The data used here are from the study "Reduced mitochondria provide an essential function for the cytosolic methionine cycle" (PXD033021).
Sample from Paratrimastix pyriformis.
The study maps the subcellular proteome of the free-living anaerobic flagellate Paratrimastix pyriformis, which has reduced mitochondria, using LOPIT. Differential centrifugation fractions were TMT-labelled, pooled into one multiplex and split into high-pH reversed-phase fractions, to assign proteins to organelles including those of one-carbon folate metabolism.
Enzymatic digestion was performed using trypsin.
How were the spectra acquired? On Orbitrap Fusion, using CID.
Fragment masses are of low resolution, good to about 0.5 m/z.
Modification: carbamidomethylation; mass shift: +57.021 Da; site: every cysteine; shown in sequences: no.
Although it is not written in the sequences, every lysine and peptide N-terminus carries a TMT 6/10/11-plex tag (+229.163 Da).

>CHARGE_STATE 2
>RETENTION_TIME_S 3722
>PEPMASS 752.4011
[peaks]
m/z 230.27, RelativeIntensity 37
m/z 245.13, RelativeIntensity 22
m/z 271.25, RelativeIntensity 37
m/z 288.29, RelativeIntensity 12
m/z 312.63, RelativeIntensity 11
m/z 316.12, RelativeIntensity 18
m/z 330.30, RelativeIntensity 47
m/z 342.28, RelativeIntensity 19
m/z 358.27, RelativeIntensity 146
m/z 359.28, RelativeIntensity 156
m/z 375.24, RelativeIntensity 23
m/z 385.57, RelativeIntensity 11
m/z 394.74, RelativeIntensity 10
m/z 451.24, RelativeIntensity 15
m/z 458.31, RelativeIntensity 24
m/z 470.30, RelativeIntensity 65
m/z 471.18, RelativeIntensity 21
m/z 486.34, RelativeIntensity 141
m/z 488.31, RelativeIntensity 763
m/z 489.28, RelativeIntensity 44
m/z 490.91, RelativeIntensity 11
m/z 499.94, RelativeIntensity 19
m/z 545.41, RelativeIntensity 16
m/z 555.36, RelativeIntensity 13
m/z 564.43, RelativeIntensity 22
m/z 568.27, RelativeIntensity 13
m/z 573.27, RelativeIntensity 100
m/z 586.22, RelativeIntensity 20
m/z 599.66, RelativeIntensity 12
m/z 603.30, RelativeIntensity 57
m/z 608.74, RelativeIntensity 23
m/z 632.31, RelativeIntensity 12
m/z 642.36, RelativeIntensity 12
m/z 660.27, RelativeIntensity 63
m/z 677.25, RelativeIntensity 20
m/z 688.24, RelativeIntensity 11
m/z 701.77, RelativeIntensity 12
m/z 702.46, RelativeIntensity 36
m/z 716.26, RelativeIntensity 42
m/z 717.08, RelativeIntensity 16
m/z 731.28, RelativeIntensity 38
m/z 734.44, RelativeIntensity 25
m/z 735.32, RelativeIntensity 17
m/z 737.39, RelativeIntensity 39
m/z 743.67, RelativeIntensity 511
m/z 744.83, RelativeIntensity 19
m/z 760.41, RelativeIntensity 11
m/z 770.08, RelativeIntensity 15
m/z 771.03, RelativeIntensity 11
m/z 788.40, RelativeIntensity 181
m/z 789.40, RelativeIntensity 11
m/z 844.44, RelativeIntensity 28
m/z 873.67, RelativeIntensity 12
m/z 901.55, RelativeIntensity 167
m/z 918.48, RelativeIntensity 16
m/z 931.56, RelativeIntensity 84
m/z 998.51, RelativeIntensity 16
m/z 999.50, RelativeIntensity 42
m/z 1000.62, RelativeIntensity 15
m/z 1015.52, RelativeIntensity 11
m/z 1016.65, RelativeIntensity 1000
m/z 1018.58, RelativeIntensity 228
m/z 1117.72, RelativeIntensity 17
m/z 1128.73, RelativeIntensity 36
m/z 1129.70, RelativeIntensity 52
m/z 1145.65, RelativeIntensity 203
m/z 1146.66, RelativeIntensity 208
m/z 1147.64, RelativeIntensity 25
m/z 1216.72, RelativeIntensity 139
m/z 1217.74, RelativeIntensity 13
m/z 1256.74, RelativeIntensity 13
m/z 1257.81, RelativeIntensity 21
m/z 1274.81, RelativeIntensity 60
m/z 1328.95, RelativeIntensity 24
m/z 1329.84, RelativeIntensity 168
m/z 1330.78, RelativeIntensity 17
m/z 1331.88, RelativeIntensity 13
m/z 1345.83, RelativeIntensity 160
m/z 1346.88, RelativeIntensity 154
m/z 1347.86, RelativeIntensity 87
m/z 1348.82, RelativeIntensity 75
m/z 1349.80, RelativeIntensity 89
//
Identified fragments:
ion	m/z
y2-NH3	271.25
y2	288.29
a1	330.30
b1	358.27
y3	359.28
a2	458.31
y4-H2O	470.30
y4-H2O 13C	471.18
b2	486.34
y4	488.31
y4 13C	489.28
b3	573.27
y5	603.30
b4	660.27
precursor-H2O^2	743.67
b5	788.40
b5 13C	789.40
y7	844.44
b6	901.55
y8	931.56
b7-NH3	999.50
b7	1016.65
y9	1018.58
y10-NH3	1129.70
b8	1145.65
y10	1146.66
y10 13C	1147.64
b9	1216.72
b9 13C	1217.74
b10	1329.84
b10 13C	1330.78
Suggested sequence: QQSSQIDEALR
Reliability: confident, 99%
Could also be: none
Mods: only the fixed ones; Chemical formula: C59[13C]4H107N18[15N]O23; Precursor error: -1.0 ppm; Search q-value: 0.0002; Neutral mass: 1502.788 Da